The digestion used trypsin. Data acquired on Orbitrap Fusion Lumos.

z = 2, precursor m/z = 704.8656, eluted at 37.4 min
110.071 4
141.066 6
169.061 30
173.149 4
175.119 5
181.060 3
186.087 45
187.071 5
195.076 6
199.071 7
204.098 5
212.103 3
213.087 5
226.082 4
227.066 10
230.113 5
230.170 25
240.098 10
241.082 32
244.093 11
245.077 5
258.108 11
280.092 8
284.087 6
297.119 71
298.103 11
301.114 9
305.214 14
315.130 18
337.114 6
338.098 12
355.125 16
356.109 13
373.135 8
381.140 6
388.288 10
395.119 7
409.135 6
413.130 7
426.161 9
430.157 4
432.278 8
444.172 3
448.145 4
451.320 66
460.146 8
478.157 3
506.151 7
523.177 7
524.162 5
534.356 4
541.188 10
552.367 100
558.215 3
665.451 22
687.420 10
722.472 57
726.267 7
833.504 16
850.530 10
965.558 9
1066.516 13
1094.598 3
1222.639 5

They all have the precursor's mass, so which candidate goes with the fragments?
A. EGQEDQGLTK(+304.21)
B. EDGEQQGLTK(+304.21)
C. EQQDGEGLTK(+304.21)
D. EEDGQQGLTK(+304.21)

Final answer: A, EGQEDQGLTK(+304.21). Count of matched b and y ions: 10 for A, 6 for B, 6 for C and 5 for D.

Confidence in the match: confident
Interpreted peaks: 552.367 (y2), 297.119 (b3-H2O), 451.320 (y1), 722.472 (y4), 186.087 (int(GQ)), 169.061 (b2-H2O), 665.451 (y3), 315.130 (b3), 833.504 (y5-NH3), 355.125 (int(QED-H2O)), 305.214 (intact tag), 298.103 (b3-NH3), 258.108 (int(QE)), 244.093 (int(DQ)), 850.530 (y5), 240.098 (int(QE-H2O)), 541.188 (b5-H2O), 227.066 (int(ED-H2O)), 965.558 (y6), 301.114 (int(DQG)), 426.161 (b4-H2O), 373.135 (int(QED)), 726.267 (b7-H2O), 187.071 (b2), 245.077 (int(ED)), 230.113 (int(QE-CO)), 534.356 (y2-H2O), 430.157 (int(GQED)), 444.172 (b4), 1094.598 (y7)